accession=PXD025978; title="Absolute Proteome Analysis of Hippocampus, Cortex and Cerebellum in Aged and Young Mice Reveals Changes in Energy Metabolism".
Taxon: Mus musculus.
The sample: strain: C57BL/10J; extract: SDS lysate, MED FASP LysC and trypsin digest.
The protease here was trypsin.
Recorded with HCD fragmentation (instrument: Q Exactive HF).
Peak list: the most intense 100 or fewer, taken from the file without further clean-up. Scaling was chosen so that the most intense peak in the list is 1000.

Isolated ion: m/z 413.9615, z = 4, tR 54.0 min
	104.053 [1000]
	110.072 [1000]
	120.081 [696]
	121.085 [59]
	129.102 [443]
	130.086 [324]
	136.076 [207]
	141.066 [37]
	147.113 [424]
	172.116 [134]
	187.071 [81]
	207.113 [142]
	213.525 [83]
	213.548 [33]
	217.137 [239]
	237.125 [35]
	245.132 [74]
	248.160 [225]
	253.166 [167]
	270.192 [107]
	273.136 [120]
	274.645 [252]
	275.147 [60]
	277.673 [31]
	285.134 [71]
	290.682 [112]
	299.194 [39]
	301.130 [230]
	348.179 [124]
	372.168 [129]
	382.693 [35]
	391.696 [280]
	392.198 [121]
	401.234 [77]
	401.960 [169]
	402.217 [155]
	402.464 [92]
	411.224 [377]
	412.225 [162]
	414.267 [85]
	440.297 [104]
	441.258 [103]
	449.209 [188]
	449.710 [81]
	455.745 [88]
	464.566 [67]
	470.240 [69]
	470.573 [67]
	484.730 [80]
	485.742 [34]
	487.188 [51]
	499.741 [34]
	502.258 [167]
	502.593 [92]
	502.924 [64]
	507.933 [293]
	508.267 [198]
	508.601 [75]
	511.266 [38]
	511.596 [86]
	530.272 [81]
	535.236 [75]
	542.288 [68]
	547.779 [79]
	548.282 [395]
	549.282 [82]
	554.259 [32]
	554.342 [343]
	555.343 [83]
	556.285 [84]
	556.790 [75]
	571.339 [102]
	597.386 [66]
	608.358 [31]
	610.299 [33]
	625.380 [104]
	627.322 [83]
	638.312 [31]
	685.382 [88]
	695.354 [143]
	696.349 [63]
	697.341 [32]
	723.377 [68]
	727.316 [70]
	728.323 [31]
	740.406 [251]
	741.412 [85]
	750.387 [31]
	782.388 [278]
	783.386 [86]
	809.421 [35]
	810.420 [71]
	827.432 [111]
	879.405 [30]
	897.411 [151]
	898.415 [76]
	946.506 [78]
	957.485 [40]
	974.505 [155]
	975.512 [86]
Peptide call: MLRLGNADSFHYTK
P(correct): 99%
Mods: none | Chemical formula: C73H113N21O21S | Calculated mass: 1651.8141 Da | Precursor error: +1.7 ppm | Intensity explained: 69% | Bond coverage: 12 of 13 | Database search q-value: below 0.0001 | Protein: Unconventional myosin-Va (Myo5a, Q99104) | Taxon: Mus musculus | Measured neutral mass: 1651.817 Da
Peak annotations:
immonium M: 104.053
immonium H: 110.072
immonium F: 120.081
immonium F isotope: 121.085
y1-H2O: 129.102
y1-NH3: 130.086
immonium Y: 136.076
y1: 147.113
internal AD: 187.071
a2: 217.137
b2: 245.132
y2: 248.160
internal LR: 270.192
internal HY-CO: 273.136
y4^2: 274.645
y4^2 isotope: 275.147
internal FH: 285.134
internal HY: 301.130
y5^2: 348.179
internal SFH: 372.168
y6-H2O^2: 382.693
y6^2: 391.696
y6^2 isotope: 392.198
b3: 401.234
y3: 411.224
y3 isotope: 412.225
internal LRLG: 440.297
internal RLGN: 441.258
y7^2: 449.209
y7^2 isotope: 449.710
y12^3: 470.240
y12^3 isotope: 470.573
y8^2: 484.730
y13^3: 507.933
y13^3 isotope: 508.267
y13^3 2nd isotope: 508.601
y4-H2O: 530.272
y4: 548.282
y4 isotope: 549.282
b5: 571.339
b6: 685.382
y5: 695.354
y6: 782.388
y6 isotope: 783.386
y7-H2O: 879.405
y7: 897.411
y7 isotope: 898.415